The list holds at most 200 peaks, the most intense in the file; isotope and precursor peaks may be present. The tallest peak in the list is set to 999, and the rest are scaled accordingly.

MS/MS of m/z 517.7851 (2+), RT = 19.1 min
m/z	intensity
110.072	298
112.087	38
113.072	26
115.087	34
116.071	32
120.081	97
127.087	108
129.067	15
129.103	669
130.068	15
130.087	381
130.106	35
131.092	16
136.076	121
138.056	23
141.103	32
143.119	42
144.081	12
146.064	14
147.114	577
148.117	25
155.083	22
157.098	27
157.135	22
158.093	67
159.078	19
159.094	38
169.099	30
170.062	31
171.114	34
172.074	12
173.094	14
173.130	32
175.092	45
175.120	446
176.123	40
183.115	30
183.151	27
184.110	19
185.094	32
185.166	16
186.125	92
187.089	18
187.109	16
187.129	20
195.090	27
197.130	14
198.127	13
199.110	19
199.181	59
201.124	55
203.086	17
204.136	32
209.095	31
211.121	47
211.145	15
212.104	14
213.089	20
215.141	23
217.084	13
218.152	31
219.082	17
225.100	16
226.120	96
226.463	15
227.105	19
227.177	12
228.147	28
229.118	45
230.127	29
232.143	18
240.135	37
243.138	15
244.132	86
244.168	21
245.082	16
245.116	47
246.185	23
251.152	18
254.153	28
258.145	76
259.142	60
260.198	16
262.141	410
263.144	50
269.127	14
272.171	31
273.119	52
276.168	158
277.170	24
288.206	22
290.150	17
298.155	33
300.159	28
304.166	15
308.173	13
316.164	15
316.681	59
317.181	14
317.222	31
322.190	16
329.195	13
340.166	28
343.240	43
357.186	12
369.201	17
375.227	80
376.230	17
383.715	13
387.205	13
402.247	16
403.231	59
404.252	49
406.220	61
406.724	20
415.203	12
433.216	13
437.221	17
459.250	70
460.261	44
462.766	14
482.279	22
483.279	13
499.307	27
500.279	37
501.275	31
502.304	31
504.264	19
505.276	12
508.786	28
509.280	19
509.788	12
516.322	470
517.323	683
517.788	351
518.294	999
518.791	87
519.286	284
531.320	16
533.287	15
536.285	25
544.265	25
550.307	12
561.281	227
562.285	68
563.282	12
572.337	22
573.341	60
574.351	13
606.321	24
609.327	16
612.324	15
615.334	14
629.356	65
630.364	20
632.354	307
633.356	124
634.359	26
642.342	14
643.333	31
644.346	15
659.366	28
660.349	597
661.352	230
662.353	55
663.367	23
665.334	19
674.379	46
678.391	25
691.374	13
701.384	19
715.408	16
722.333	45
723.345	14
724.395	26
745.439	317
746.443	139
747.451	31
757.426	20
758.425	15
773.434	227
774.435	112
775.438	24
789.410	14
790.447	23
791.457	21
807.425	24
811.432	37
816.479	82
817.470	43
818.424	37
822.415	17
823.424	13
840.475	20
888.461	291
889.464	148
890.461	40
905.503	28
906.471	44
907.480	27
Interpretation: AREFGVIDK
Match probability: 0.99
Chemical formula: C46H75N13O14
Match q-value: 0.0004
Order taken from the database: A1-R2
Annotated peaks: imm R-NH3 = 112.087, imm F = 120.081, y1-H2O = 129.103, y1-NH3 = 130.087, y1-H2O 13C = 130.106, y1-NH3 13C = 131.092, y1 = 147.114, y1 13C = 148.117, b2-NH3 = 211.121, b2 = 228.147, y2-H2O = 244.132, y2-NH3 = 245.116, y2 = 262.141, y2 13C = 263.144, internal FGV = 304.166, a3 = 329.195, b3-NH3 = 340.166, b3 = 357.186, y3 = 375.227, y3 13C = 376.230, b4 = 504.264, precursor-H2O^2 = 508.786, precursor^2 = 517.788, y5 = 531.320, a5 = 533.287, b5 = 561.281, b5 13C = 562.285, a6 = 632.354, a6 13C = 633.356, a6 13C2 = 634.359, b6-H2O = 642.342, b6 = 660.349, b6 13C = 661.352, b6 13C2 = 662.353, y6 = 678.391, a7 = 745.439, a7 13C = 746.443, a7 13C2 = 747.451, b7 = 773.434, b7 13C = 774.435, b7 13C2 = 775.438, y7 = 807.425, b8 = 888.461, b8 13C = 889.464, b8 13C2 = 890.461

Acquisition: Digestion protease: trypsin. Which fragmentation method? HCD.